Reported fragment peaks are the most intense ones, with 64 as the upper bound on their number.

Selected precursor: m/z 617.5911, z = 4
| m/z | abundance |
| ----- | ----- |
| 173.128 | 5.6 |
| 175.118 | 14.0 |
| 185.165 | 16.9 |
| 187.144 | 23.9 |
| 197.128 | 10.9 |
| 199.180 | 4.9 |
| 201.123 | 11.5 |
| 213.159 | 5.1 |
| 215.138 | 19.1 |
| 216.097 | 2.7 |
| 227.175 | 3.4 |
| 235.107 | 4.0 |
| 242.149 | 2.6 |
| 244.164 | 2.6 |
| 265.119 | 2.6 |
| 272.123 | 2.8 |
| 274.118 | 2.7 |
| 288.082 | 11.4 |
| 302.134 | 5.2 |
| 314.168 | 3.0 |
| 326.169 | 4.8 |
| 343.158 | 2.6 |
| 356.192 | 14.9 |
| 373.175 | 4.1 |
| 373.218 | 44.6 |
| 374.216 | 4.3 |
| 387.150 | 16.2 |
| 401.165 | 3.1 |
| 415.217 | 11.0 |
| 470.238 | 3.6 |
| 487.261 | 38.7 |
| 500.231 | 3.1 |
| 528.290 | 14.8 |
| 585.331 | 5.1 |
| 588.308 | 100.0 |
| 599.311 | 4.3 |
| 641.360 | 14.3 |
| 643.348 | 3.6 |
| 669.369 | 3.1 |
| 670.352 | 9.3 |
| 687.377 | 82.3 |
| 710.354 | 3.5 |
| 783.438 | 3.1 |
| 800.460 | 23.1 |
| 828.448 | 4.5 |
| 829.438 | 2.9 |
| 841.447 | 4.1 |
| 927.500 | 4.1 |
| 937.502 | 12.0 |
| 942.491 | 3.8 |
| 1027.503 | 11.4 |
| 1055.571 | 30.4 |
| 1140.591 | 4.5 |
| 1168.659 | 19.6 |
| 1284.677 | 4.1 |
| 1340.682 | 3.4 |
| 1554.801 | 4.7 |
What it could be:
* LTEAIGKDVQIVGDDLLVTNPTR | 0.99
Modified residues: none | Elemental formula: C107H183N29O37 | Mass error: +0.9 ppm | Matched intensity: 85% | Order taken from the database: L1-T2, E3-A4, I5-D8, V9-Q10, V12-D15, P21-T22
What each peak is: y(5) = 588.308 | y(6) = 687.377 | y(3) = 373.218 | y(4) = 487.261 | b(10) = 1055.571 | a(2) = 187.144 | y(7) = 800.460 | b(11) = 1168.659 | b(2) = 215.138 | internal IV-CO = 185.165 | internal VGDD = 387.150 | y(3)-NH3 = 356.192 | b(10) 2+ = 528.290 | y(1) = 175.118 | internal VT = 201.123 | internal GDD = 288.082 | b(4) = 415.217 | b(2)-H2O = 197.128 | y(6)-NH3 = 670.352 | internal VT-CO = 173.128 | internal TEA = 302.134 | internal IV = 213.159 | internal LL-CO = 199.180 | b(3)-H2O = 326.169 | b(15) = 1554.801 | b(8) = 828.448 | y(4)-NH3 = 470.238 | internal LL = 227.175 | y(6)-H2O = 669.369 | y(7)-NH3 = 783.438 | internal GDDL = 401.165 | internal EAI = 314.168 | internal VGD = 272.123 | internal TN = 216.097 | internal DVQ = 343.158 | internal QI = 242.149

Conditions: Proteins were digested with trypsin. Mass spectrometer: Q Exactive Plus.